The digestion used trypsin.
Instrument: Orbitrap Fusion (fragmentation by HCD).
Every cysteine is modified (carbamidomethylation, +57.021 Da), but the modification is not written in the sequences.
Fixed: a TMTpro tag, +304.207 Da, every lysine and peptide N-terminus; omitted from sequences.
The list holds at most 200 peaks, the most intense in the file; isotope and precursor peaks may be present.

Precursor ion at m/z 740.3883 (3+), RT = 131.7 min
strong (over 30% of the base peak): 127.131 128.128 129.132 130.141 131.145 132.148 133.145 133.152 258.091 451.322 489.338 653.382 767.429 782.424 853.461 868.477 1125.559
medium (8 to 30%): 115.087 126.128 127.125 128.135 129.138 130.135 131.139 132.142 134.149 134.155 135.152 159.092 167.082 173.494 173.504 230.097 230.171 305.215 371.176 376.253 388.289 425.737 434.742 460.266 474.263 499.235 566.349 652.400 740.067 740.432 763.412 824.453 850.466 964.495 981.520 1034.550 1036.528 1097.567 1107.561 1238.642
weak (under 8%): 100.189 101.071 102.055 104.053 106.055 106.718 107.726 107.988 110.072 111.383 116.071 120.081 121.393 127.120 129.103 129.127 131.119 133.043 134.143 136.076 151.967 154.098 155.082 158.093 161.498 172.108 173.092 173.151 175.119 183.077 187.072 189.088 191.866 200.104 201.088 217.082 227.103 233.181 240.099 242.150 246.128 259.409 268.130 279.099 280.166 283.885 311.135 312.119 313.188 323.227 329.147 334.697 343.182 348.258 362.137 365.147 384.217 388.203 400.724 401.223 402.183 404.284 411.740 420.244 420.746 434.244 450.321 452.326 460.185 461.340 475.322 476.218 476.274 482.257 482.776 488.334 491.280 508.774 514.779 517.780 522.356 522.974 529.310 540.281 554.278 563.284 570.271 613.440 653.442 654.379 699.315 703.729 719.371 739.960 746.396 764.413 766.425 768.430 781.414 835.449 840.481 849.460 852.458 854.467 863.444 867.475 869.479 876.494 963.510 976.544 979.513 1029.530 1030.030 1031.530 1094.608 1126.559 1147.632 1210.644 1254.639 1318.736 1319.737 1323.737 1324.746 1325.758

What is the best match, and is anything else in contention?
AIYDTPCIQAESDK
Estimated probability: 0.99

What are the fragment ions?
| m/z | ion |
|---|---|
| 868.477 | b5 |
| 767.429 | b4 |
| 451.322 | y1 |
| 653.382 | y3 |
| 853.461 | y5 |
| 782.424 | y4 |
| 489.338 | b2 |
| 132.148 | reporter |
| 131.145 | reporter |
| 258.091 | int PC |
| 128.128 | reporter |
| 1125.559 | b7 |
| 127.131 | reporter |
| 130.141 | reporter |
| 133.145 | reporter |
| 129.132 | reporter |
| 133.152 | reporter |
| 129.138 | reporter |
| 127.125 | reporter |
| 131.139 | reporter |
| 130.135 | reporter |
| 134.149 | reporter |
| 132.142 | reporter |
| 376.253 | b1 |
| 652.400 | b3 |
| 126.128 | reporter |
| 566.349 | y2 |
| 135.152 | reporter |
| 134.155 | reporter |
| 230.097 | int PC-CO |
| 981.520 | y6 |
| 850.466 | b5-H2O |
| 305.215 | tag ion |
| 128.135 | reporter |
| 499.235 | int PCIQ |
| 964.495 | y6-NH3 |
| 371.176 | int PCI |
| 1107.561 | b7-H2O |
| 1097.567 | a7 |
| 1238.642 | b8 |
| 764.413 | y4-H2O |
| 136.076 | imm Y |
| 840.481 | a5 |
| 133.043 | imm C(cam) |
| 242.150 | int IQ |
| 768.430 | b4 isotope |
| 1094.608 | y7 |
| 200.104 | int QA |
| 835.449 | y5-H2O |
| 482.257 | y6-H2O++ |
| 1210.644 | a8 |
| 963.510 | y6-H2O |
| 101.071 | imm Q |
| 201.088 | int AE |
| 452.326 | y1 isotope |
| 348.258 | a1 |
| 279.099 | int YD |
| 461.340 | a2 |
| 183.077 | int AE-H2O |
| 329.147 | int QAE |
| 854.467 | y5 isotope |
| 402.183 | int CIQ |
| 313.188 | int IQA |
| 1126.559 | b7 isotope |
| 173.092 | int AE-CO |
| 869.479 | b5 isotope |
| 102.055 | imm E |
| 172.108 | int QA-CO |
| 127.120 | reporter |
| 129.127 | reporter |
| 189.088 | int DT-CO |
| 134.143 | reporter |
| 699.315 | int PCIQAE |
| 570.271 | int PCIQA |
| 1254.639 | y8 |
| 311.135 | int QAE-H2O |
| 217.082 | int DT |